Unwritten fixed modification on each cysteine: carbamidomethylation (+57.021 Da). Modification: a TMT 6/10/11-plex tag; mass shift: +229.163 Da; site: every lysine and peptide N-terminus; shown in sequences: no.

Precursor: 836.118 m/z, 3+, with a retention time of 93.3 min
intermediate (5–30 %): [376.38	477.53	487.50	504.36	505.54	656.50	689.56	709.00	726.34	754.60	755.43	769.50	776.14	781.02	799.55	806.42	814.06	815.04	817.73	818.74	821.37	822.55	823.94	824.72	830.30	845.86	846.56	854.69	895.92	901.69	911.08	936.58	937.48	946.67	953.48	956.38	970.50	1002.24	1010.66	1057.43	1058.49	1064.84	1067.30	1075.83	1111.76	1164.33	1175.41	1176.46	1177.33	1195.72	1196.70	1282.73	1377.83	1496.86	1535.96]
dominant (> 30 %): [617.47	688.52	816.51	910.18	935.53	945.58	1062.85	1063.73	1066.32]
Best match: YLNSVEMESLTGHQAIQK [firm]
Modifications: only the fixed ones
Molecular formula: C104[13C]8H182N26[15N]2O34S
Monoisotopic mass: 2505.3303 Da
Matched intensity: 53%
Backbone bonds with an ion: 12 of 17
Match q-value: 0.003
From protein: Tensin-3 (TNS3, Q68CZ2)
Taxon: Homo sapiens
Fragment matches: 376.38 (y1), 504.36 (y2), 617.47 (y3), 688.52 (y4), 816.51 (y5), 953.48 (y6), 477.53 (y6^2+), 1010.66 (y7), 1111.76 (y8), 656.50 (y10^2+), 806.42 (b5), 935.53 (b6), 1195.72 (b8), 1282.73 (b9), 1496.86 (b11), 845.86 (b13^2+), 910.18 (b14^2+), 945.58 (b15^2+), 1002.24 (b16^2+), 1066.32 (b17^2+), 799.55 (y5-NH3), 830.30 (parent-H2O^3+), 505.54 (y2 isotope), 689.56 (y4 isotope), 1196.70 (b8 isotope)

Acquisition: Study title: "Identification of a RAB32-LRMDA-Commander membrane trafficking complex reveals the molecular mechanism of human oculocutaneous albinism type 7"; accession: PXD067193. The biological source of the sample is Homo sapiens. GFP-trap pulldowns from stably transduced cells; on-bead reduction, alkylation, trypsin digestion; TMT 10plex/TMTpro16 labelling, pooling, high-pH RP fractionation; nano-LC Orbitrap Fusion SPS-MS3 data-dependent acquisition; Proteome Discoverer quantification. Experimental condition: material: GFP-trap pulldown from cultured cells; treatment: GFP-trap pull-down; method: TMT 10plex, high-pH fractionated, SPS-MS3, Proteome Discoverer result file. The protease here was trypsin. Fragmentation: CID. Fragment masses are of low resolution, good to about 0.5 m/z.